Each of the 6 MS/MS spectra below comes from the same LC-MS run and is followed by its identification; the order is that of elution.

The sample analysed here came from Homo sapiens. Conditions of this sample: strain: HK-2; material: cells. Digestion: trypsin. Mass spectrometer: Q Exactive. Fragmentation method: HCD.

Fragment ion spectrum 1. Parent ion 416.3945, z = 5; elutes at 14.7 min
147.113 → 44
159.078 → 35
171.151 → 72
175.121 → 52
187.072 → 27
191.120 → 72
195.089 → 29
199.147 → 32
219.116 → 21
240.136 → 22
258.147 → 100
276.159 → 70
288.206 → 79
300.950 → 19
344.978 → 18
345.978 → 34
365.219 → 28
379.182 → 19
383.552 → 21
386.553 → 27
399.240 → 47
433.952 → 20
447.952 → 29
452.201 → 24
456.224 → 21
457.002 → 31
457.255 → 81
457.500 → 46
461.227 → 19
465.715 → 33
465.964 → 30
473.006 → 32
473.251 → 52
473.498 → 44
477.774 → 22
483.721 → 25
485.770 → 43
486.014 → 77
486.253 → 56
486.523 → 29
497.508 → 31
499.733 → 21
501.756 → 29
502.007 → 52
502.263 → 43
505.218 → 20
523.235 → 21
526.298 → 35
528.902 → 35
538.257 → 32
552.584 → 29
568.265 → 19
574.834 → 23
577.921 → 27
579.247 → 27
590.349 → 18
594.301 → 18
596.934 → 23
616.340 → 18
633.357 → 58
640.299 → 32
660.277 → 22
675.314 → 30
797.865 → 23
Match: FAAGHDAEGSHSHVHFDEK
Confidence: 99%
Lower-ranked matches: none
Formula: C90H124N28O30
Calculated monoisotopic mass: 2076.9038 Da
Precursor error: +15.5 ppm
Species: Homo sapiens
Neutral mass: 2076.936 Da
Order not fixed by the main ion series: F1-A2, D6-E8, G9-S10, H13-V14, F16-D17
Assignments:
147.113 → 44 [y1]
159.078 → 35 [n/a]
171.151 → 72 [n/a]
175.121 → 52 [n/a]
187.072 → 27 [n/a]
191.120 → 72 [a2]
195.089 → 29 [n/a]
199.147 → 32 [n/a]
219.116 → 21 [b2]
240.136 → 22 [n/a]
258.147 → 100 [y2-H2O]
276.159 → 70 [y2]
288.206 → 79 [n/a]
300.950 → 19 [n/a]
344.978 → 18 [n/a]
345.978 → 34 [n/a]
365.219 → 28 [n/a]
379.182 → 19 [y9³⁺]
383.552 → 21 [n/a]
386.553 → 27 [n/a]
399.240 → 47 [n/a]
433.952 → 20 [n/a]
447.952 → 29 [n/a]
452.201 → 24 [n/a]
456.224 → 21 [y7²⁺]
457.002 → 31 [n/a]
457.255 → 81 [n/a]
457.500 → 46 [n/a]
461.227 → 19 [internal-HSHV]
465.715 → 33 [n/a]
465.964 → 30 [n/a]
473.006 → 32 [n/a]
473.251 → 52 [n/a]
473.498 → 44 [n/a]
477.774 → 22 [n/a]
483.721 → 25 [n/a]
485.770 → 43 [n/a]
486.014 → 77 [n/a]
486.253 → 56 [n/a]
486.523 → 29 [n/a]
497.508 → 31 [n/a]
499.733 → 21 [y8²⁺]
501.756 → 29 [n/a]
502.007 → 52 [n/a]
502.263 → 43 [n/a]
505.218 → 20 [n/a]
523.235 → 21 [n/a]
526.298 → 35 [n/a]
528.902 → 35 [n/a]
538.257 → 32 [y4]
552.584 → 29 [n/a]
568.265 → 19 [y9²⁺]
574.834 → 23 [n/a]
577.921 → 27 [y15³⁺]
579.247 → 27 [n/a]
590.349 → 18 [n/a]
594.301 → 18 [n/a]
596.934 → 23 [y16³⁺]
616.340 → 18 [n/a]
633.357 → 58 [n/a]
640.299 → 32 [y11²⁺]
660.277 → 22 [n/a]
675.314 → 30 [y5]
797.865 → 23 [y14²⁺]

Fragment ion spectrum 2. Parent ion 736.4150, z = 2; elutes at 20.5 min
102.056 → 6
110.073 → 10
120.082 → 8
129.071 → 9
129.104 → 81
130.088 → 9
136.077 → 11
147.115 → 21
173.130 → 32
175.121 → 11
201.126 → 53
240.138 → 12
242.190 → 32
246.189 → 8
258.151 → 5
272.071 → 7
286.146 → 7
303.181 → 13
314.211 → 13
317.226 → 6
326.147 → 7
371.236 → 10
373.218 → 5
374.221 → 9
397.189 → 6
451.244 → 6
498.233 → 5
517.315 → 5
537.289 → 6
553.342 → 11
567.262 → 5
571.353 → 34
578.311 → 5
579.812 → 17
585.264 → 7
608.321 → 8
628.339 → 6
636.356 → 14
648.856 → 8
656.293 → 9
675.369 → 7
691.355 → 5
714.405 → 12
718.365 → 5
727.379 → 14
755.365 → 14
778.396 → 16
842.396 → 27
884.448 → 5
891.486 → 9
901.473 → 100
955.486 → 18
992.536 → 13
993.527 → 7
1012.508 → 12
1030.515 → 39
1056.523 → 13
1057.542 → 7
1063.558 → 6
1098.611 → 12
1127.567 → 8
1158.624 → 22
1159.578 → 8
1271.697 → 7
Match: SIIKEPESAAEAVK
Confidence: 90%
Lower-ranked matches: none
Formula: C64H110N16O23
Calculated monoisotopic mass: 1470.7930 Da
Precursor error: +15.3 ppm
Species: Homo sapiens
Neutral mass: 1470.815 Da
Order not fixed by the main ion series: S1-I2, P6-E7, S8-E11
Assignments:
102.056 → 6 [Imm-E]
110.073 → 10 [n/a]
120.082 → 8 [n/a]
129.071 → 9 [n/a]
129.104 → 81 [y1-H2O]
130.088 → 9 [y1-NH3]
136.077 → 11 [n/a]
147.115 → 21 [y1]
173.130 → 32 [a2]
175.121 → 11 [n/a]
201.126 → 53 [b2]
240.138 → 12 [n/a]
242.190 → 32 [internal-IK]
246.189 → 8 [y2]
258.151 → 5 [n/a]
272.071 → 7 [n/a]
286.146 → 7 [n/a]
303.181 → 13 [n/a]
314.211 → 13 [b3]
317.226 → 6 [y3]
326.147 → 7 [n/a]
371.236 → 10 [internal-IKE]
373.218 → 5 [n/a]
374.221 → 9 [n/a]
397.189 → 6 [n/a]
451.244 → 6 [y9²⁺]
498.233 → 5 [n/a]
517.315 → 5 [n/a]
537.289 → 6 [n/a]
553.342 → 11 [b5-H2O]
567.262 → 5 [n/a]
571.353 → 34 [b5]
578.311 → 5 [b11²⁺]
579.812 → 17 [y11²⁺]
585.264 → 7 [n/a]
608.321 → 8 [n/a]
628.339 → 6 [n/a]
636.356 → 14 [y12²⁺]
648.856 → 8 [n/a]
656.293 → 9 [n/a]
675.369 → 7 [y7]
691.355 → 5 [n/a]
714.405 → 12 [n/a]
718.365 → 5 [n/a]
727.379 → 14 [n/a]
755.365 → 14 [n/a]
778.396 → 16 [n/a]
842.396 → 27 [n/a]
884.448 → 5 [y9-NH3]
891.486 → 9 [n/a]
901.473 → 100 [y9]
955.486 → 18 [n/a]
992.536 → 13 [n/a]
993.527 → 7 [n/a]
1012.508 → 12 [y10-H2O]
1030.515 → 39 [y10]
1056.523 → 13 [n/a]
1057.542 → 7 [n/a]
1063.558 → 6 [n/a]
1098.611 → 12 [n/a]
1127.567 → 8 [n/a]
1158.624 → 22 [y11]
1159.578 → 8 [n/a]
1271.697 → 7 [y12]

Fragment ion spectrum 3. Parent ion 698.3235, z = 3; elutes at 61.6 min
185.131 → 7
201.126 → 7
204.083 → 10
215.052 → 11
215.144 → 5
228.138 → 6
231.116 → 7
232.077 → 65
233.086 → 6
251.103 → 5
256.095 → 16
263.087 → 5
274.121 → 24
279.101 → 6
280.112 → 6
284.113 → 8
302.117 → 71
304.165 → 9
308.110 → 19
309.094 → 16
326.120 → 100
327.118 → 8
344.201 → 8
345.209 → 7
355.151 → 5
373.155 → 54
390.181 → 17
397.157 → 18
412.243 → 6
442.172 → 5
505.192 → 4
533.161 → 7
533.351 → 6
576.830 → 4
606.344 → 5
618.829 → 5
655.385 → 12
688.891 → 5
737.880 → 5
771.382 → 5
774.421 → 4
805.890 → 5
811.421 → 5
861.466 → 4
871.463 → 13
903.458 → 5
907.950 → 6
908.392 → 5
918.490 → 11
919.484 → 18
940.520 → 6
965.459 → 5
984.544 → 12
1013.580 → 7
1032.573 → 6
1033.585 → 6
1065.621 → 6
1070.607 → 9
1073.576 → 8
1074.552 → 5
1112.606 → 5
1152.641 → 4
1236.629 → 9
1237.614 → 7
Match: YDGFDC[+57.0215]VYGLELNKDER
Confidence: 90%
Lower-ranked matches: none
Formula: C91H133N23O32S
Calculated monoisotopic mass: 2091.9208 Da
Precursor error: +13.3 ppm
Species: Homo sapiens
Neutral mass: 2091.949 Da
Order not fixed by the main ion series: G3-F4, D5-V7, G9-L10, L12-D15, E16-R17
Assignments:
185.131 → 7 [n/a]
201.126 → 7 [n/a]
204.083 → 10 [n/a]
215.052 → 11 [n/a]
215.144 → 5 [n/a]
228.138 → 6 [n/a]
231.116 → 7 [n/a]
232.077 → 65 [n/a]
233.086 → 6 [n/a]
251.103 → 5 [a2]
256.095 → 16 [n/a]
263.087 → 5 [n/a]
274.121 → 24 [n/a]
279.101 → 6 [b2]
280.112 → 6 [n/a]
284.113 → 8 [n/a]
302.117 → 71 [n/a]
304.165 → 9 [y2]
308.110 → 19 [n/a]
309.094 → 16 [n/a]
326.120 → 100 [n/a]
327.118 → 8 [n/a]
344.201 → 8 [n/a]
345.209 → 7 [n/a]
355.151 → 5 [n/a]
373.155 → 54 [n/a]
390.181 → 17 [n/a]
397.157 → 18 [n/a]
412.243 → 6 [n/a]
442.172 → 5 [n/a]
505.192 → 4 [n/a]
533.161 → 7 [n/a]
533.351 → 6 [n/a]
576.830 → 4 [n/a]
606.344 → 5 [n/a]
618.829 → 5 [y10²⁺]
655.385 → 12 [n/a]
688.891 → 5 [n/a]
737.880 → 5 [n/a]
771.382 → 5 [n/a]
774.421 → 4 [y6]
805.890 → 5 [y13²⁺]
811.421 → 5 [n/a]
861.466 → 4 [n/a]
871.463 → 13 [n/a]
903.458 → 5 [y7]
907.950 → 6 [y15²⁺]
908.392 → 5 [n/a]
918.490 → 11 [n/a]
919.484 → 18 [n/a]
940.520 → 6 [n/a]
965.459 → 5 [y16²⁺]
984.544 → 12 [n/a]
1013.580 → 7 [n/a]
1032.573 → 6 [n/a]
1033.585 → 6 [n/a]
1065.621 → 6 [n/a]
1070.607 → 9 [n/a]
1073.576 → 8 [y9]
1074.552 → 5 [n/a]
1112.606 → 5 [n/a]
1152.641 → 4 [n/a]
1236.629 → 9 [y10]
1237.614 → 7 [n/a]

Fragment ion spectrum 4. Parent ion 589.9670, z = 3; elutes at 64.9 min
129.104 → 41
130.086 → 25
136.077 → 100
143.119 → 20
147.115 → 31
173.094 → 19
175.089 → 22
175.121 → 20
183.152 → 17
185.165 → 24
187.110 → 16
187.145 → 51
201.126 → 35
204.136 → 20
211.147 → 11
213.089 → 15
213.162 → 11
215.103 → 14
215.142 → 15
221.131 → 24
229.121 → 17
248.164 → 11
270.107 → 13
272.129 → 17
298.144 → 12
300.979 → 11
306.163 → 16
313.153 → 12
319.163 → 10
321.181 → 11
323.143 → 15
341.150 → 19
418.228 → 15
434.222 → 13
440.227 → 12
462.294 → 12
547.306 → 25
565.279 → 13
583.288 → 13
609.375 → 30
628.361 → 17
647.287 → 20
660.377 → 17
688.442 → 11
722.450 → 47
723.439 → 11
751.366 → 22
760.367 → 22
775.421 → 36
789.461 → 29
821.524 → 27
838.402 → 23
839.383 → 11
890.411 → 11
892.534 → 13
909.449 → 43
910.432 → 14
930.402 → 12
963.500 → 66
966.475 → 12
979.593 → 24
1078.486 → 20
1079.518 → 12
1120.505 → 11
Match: C[+57.0215]TLSANLVASGELMSSK
Confidence: 90%
Lower-ranked matches: none
Formula: C72H126N20O27S2
Calculated monoisotopic mass: 1766.8543 Da
Precursor error: +14.1 ppm
Species: Homo sapiens
Neutral mass: 1766.879 Da
Order not fixed by the main ion series: C1-N6, G11-M14
Assignments:
129.104 → 41 [y1-H2O]
130.086 → 25 [y1-NH3]
136.077 → 100 [n/a]
143.119 → 20 [n/a]
147.115 → 31 [y1]
173.094 → 19 [n/a]
175.089 → 22 [n/a]
175.121 → 20 [n/a]
183.152 → 17 [n/a]
185.165 → 24 [n/a]
187.110 → 16 [n/a]
187.145 → 51 [n/a]
201.126 → 35 [n/a]
204.136 → 20 [n/a]
211.147 → 11 [n/a]
213.089 → 15 [n/a]
213.162 → 11 [n/a]
215.103 → 14 [n/a]
215.142 → 15 [n/a]
221.131 → 24 [n/a]
229.121 → 17 [n/a]
248.164 → 11 [n/a]
270.107 → 13 [n/a]
272.129 → 17 [n/a]
298.144 → 12 [n/a]
300.979 → 11 [n/a]
306.163 → 16 [n/a]
313.153 → 12 [n/a]
319.163 → 10 [n/a]
321.181 → 11 [y3]
323.143 → 15 [n/a]
341.150 → 19 [n/a]
418.228 → 15 [n/a]
434.222 → 13 [n/a]
440.227 → 12 [n/a]
462.294 → 12 [n/a]
547.306 → 25 [y5-H2O]
565.279 → 13 [n/a]
583.288 → 13 [n/a]
609.375 → 30 [n/a]
628.361 → 17 [n/a]
647.287 → 20 [b6]
660.377 → 17 [n/a]
688.442 → 11 [n/a]
722.450 → 47 [n/a]
723.439 → 11 [n/a]
751.366 → 22 [y7]
760.367 → 22 [b7]
775.421 → 36 [n/a]
789.461 → 29 [n/a]
821.524 → 27 [n/a]
838.402 → 23 [y8]
839.383 → 11 [n/a]
890.411 → 11 [n/a]
892.534 → 13 [n/a]
909.449 → 43 [y9]
910.432 → 14 [n/a]
930.402 → 12 [n/a]
963.500 → 66 [n/a]
966.475 → 12 [n/a]
979.593 → 24 [n/a]
1078.486 → 20 [n/a]
1079.518 → 12 [n/a]
1120.505 → 11 [n/a]

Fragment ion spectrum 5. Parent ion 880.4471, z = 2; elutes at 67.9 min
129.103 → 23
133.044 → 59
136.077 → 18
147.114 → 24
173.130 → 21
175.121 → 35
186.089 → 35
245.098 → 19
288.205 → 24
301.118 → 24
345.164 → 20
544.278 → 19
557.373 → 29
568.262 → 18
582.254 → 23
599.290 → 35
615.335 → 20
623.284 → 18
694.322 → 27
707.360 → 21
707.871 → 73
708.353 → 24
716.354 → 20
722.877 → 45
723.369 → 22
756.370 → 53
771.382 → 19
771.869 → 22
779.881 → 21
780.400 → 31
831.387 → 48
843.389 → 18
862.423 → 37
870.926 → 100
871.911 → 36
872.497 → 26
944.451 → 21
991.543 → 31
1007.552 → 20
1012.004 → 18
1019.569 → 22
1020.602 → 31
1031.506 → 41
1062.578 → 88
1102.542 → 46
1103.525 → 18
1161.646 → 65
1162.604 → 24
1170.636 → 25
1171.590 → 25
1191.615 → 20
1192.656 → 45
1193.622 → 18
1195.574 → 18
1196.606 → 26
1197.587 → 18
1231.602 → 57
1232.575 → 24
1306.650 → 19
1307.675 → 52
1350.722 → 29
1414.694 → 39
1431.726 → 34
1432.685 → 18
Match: SLQSLEASLHAMESTR
Confidence: 99%
Lower-ranked matches: none
Formula: C72H122N22O27S
Calculated monoisotopic mass: 1758.8570 Da
Precursor error: +12.8 ppm
Species: Homo sapiens
Neutral mass: 1758.880 Da
Order not fixed by the main ion series: S1-L2, S4-L5, M12-T15
Assignments:
129.103 → 23 [n/a]
133.044 → 59 [n/a]
136.077 → 18 [n/a]
147.114 → 24 [n/a]
173.130 → 21 [a2]
175.121 → 35 [y1]
186.089 → 35 [n/a]
245.098 → 19 [n/a]
288.205 → 24 [n/a]
301.118 → 24 [n/a]
345.164 → 20 [n/a]
544.278 → 19 [n/a]
557.373 → 29 [n/a]
568.262 → 18 [n/a]
582.254 → 23 [n/a]
599.290 → 35 [n/a]
615.335 → 20 [n/a]
623.284 → 18 [y5]
694.322 → 27 [y6]
707.360 → 21 [y13-H2O²⁺]
707.871 → 73 [n/a]
708.353 → 24 [n/a]
716.354 → 20 [y13²⁺]
722.877 → 45 [n/a]
723.369 → 22 [n/a]
756.370 → 53 [n/a]
771.382 → 19 [y14-H2O²⁺]
771.869 → 22 [y14-NH3²⁺]
779.881 → 21 [n/a]
780.400 → 31 [y14²⁺]
831.387 → 48 [y7]
843.389 → 18 [n/a]
862.423 → 37 [n/a]
870.926 → 100 [n/a]
871.911 → 36 [n/a]
872.497 → 26 [n/a]
944.451 → 21 [y8]
991.543 → 31 [n/a]
1007.552 → 20 [n/a]
1012.004 → 18 [n/a]
1019.569 → 22 [n/a]
1020.602 → 31 [n/a]
1031.506 → 41 [y9]
1062.578 → 88 [n/a]
1102.542 → 46 [y10]
1103.525 → 18 [n/a]
1161.646 → 65 [n/a]
1162.604 → 24 [n/a]
1170.636 → 25 [n/a]
1171.590 → 25 [n/a]
1191.615 → 20 [n/a]
1192.656 → 45 [n/a]
1193.622 → 18 [n/a]
1195.574 → 18 [n/a]
1196.606 → 26 [n/a]
1197.587 → 18 [n/a]
1231.602 → 57 [y11]
1232.575 → 24 [n/a]
1306.650 → 19 [n/a]
1307.675 → 52 [n/a]
1350.722 → 29 [n/a]
1414.694 → 39 [y13-NH3]
1431.726 → 34 [y13]
1432.685 → 18 [n/a]

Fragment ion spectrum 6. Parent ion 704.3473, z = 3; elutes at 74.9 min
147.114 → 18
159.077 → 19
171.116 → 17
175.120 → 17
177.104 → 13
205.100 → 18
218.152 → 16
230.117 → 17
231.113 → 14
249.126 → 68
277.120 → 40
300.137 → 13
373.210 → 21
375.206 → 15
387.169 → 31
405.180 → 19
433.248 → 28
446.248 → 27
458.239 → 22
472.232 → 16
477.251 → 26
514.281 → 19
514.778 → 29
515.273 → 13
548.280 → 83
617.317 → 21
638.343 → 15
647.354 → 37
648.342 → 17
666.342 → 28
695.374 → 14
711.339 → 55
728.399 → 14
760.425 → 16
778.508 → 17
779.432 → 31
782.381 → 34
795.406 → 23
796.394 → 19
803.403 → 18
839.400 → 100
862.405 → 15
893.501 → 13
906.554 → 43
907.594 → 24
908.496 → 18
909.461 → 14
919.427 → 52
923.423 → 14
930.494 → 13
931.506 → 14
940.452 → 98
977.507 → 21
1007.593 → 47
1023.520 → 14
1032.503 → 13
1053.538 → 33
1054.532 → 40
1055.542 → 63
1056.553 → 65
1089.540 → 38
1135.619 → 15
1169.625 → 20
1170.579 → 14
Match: EFQVPMATTEGC[+57.0215]LVASTNR
Confidence: 90%
Lower-ranked matches: none
Formula: C88H143N25O31S2
Calculated monoisotopic mass: 2109.9823 Da
Precursor error: +17.9 ppm
Species: Homo sapiens
Neutral mass: 2110.020 Da
Order not fixed by the main ion series: E1-F2, V4-E10, G11-C12, S16-N18
Assignments:
147.114 → 18 [n/a]
159.077 → 19 [n/a]
171.116 → 17 [n/a]
175.120 → 17 [y1]
177.104 → 13 [n/a]
205.100 → 18 [n/a]
218.152 → 16 [n/a]
230.117 → 17 [y4-H2O²⁺]
231.113 → 14 [n/a]
249.126 → 68 [a2]
277.120 → 40 [b2]
300.137 → 13 [n/a]
373.210 → 21 [n/a]
375.206 → 15 [n/a]
387.169 → 31 [b3-H2O]
405.180 → 19 [b3]
433.248 → 28 [n/a]
446.248 → 27 [n/a]
458.239 → 22 [n/a]
472.232 → 16 [n/a]
477.251 → 26 [y4]
514.281 → 19 [n/a]
514.778 → 29 [n/a]
515.273 → 13 [n/a]
548.280 → 83 [y5]
617.317 → 21 [n/a]
638.343 → 15 [n/a]
647.354 → 37 [y6]
648.342 → 17 [n/a]
666.342 → 28 [n/a]
695.374 → 14 [n/a]
711.339 → 55 [n/a]
728.399 → 14 [n/a]
760.425 → 16 [y7]
778.508 → 17 [n/a]
779.432 → 31 [n/a]
782.381 → 34 [n/a]
795.406 → 23 [n/a]
796.394 → 19 [n/a]
803.403 → 18 [n/a]
839.400 → 100 [n/a]
862.405 → 15 [n/a]
893.501 → 13 [n/a]
906.554 → 43 [n/a]
907.594 → 24 [n/a]
908.496 → 18 [n/a]
909.461 → 14 [n/a]
919.427 → 52 [n/a]
923.423 → 14 [n/a]
930.494 → 13 [n/a]
931.506 → 14 [n/a]
940.452 → 98 [n/a]
977.507 → 21 [y9]
1007.593 → 47 [n/a]
1023.520 → 14 [n/a]
1032.503 → 13 [n/a]
1053.538 → 33 [n/a]
1054.532 → 40 [n/a]
1055.542 → 63 [n/a]
1056.553 → 65 [n/a]
1089.540 → 38 [n/a]
1135.619 → 15 [n/a]
1169.625 → 20 [n/a]
1170.579 → 14 [n/a]